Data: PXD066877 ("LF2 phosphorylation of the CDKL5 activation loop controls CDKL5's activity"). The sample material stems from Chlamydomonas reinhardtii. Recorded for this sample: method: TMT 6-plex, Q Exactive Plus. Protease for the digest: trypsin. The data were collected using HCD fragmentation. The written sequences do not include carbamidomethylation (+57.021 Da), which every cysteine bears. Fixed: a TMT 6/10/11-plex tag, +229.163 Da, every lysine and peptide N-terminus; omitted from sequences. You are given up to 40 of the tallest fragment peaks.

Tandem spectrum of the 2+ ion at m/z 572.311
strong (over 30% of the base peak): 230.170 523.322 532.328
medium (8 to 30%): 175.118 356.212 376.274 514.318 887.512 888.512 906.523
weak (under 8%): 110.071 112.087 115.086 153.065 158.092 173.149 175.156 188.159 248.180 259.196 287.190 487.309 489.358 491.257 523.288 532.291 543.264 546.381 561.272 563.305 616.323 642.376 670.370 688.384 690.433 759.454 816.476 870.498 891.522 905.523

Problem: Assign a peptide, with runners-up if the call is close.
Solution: GS[Phospho]GSGLK (secure)

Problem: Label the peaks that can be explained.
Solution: y1 at 376.274, y2 at 489.358, y3 at 546.381, y5 at 690.433, b1 at 287.190, y6-H3PO4 at 759.454, b2-H3PO4 at 356.212, b6-H3PO4 at 670.370, a1 at 259.196, precursor-H3PO4²⁺ at 523.322, precursor-H2O²⁺ at 563.305, cleaved tag at 230.170

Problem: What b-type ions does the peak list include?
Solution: b1.

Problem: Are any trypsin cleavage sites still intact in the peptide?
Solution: Missed cleavages: none.

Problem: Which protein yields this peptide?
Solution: Uncharacterized protein (CHLRE_01g049300v5, A0A2K3E7X6), residues 224 to 230; the same sequence is also encoded elsewhere (other genes: 1).